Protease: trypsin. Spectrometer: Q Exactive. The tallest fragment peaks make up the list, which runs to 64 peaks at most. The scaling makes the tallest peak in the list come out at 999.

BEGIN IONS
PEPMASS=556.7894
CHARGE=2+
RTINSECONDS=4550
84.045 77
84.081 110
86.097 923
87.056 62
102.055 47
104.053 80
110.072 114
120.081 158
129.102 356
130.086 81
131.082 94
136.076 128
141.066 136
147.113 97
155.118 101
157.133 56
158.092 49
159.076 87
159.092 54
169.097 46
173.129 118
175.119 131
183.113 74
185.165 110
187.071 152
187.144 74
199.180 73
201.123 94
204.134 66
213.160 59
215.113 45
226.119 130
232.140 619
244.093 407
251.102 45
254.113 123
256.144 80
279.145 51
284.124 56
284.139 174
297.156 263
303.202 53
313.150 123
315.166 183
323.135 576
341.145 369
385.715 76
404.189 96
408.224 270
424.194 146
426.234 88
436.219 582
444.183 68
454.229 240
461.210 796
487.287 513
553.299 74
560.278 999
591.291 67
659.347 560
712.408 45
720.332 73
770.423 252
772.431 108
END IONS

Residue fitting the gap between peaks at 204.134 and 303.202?
Gap: 99.068 | Match: valine (V) | Residue mass: 99.068

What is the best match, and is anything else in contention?
ADGVPWPSVGK (99%)

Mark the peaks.
84.081 imm K-NH3 | 129.102 y1-H2O | 130.086 y1-NH3 | 147.113 y1 | 159.076 a2 | 159.092 imm W | 187.071 b2 | 204.134 y2 | 244.093 b3 | 303.202 y3 | 385.715 y7++ | 487.287 y5 | 770.423 y7

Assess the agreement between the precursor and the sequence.
Theory gives m/z 556.7904; the error is then -1.8 ppm.

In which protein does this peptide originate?
Dihydropyrimidine dehydrogenase [NADP(+)] (dpydb, A0A8C4DAH5), residues 743 to 753.

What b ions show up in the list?
b2 and b3.